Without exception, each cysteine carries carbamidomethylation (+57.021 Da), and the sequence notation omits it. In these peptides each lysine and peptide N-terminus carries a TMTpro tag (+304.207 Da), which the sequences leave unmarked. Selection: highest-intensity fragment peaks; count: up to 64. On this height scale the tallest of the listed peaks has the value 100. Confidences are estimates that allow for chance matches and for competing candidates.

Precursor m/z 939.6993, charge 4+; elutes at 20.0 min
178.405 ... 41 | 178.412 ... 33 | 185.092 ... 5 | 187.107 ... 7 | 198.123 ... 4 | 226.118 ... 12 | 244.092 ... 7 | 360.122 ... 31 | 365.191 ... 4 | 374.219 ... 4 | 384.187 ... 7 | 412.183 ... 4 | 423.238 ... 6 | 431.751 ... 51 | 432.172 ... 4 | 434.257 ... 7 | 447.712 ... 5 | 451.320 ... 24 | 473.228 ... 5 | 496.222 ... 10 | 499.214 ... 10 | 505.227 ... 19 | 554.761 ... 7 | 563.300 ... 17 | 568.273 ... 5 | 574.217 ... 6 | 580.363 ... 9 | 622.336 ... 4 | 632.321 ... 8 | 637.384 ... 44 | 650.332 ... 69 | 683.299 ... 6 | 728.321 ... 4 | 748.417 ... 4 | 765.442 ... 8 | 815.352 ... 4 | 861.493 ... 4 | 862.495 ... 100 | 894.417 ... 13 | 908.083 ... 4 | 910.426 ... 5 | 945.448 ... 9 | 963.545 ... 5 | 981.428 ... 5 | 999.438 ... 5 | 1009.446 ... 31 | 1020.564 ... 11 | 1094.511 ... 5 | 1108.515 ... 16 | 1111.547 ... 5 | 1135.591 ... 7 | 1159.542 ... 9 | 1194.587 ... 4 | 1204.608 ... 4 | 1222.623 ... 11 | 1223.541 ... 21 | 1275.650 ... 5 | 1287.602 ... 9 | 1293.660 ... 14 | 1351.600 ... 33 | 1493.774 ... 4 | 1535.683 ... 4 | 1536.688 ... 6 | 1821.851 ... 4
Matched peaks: int. SP 185.092, int. QP-CO 198.123, int. QP 226.118, int. DQ 244.092, int. PM[Oxidation]D 360.122, y4-H2O^2 374.219, int. PSAQ 384.187, int. PQGE 412.183, y5-NH3^2 423.238, y5^2 431.751, int. DTQS 432.172, b1 434.257, y1 451.320, int. PSAQD 499.214, b2 563.300, int. PSPSAQ 568.273, int. PM[Oxidation]DVD 574.217, y2 580.363, a3 622.336, b3-H2O 632.321, y3 637.384, b3 650.332, y4-NH3 748.417, y4 765.442, y5 862.495, b5 894.417, b6-CH4SO 945.448, y6 963.545, b6 1009.446, y7 1020.564, b7 1108.515, y8 1135.591, b8-CH4SO 1159.542, y21-NH3^2 1194.587, y9-H2O 1204.608, y9 1222.623, b8 1223.541, y10-H2O 1275.650, b9-CH4SO 1287.602, y10 1293.660, b9 1351.600, y12 1493.774, b11 1535.683, b11 iso1 1536.688
Rank 1: EESPM[Oxidation]DVDQPSPSAQDTQSIASDGTPQGEK (secure)
PTMs: oxidation on M5
Monoisotopic mass: 3754.7613 Da
Bonds covered: 20 of 29
From protein: E3 ubiquitin-protein ligase HUWE1 (HUWE1, Q7Z6Z7)
Location: 3806-3835
Taxon: Homo sapiens
Precursor neutral mass: 3754.768 Da

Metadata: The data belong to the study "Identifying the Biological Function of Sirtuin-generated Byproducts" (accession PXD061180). Taxon: Homo sapiens. The peptides come from proteins digested with trypsin. Instrument: Orbitrap Fusion Lumos, HCD.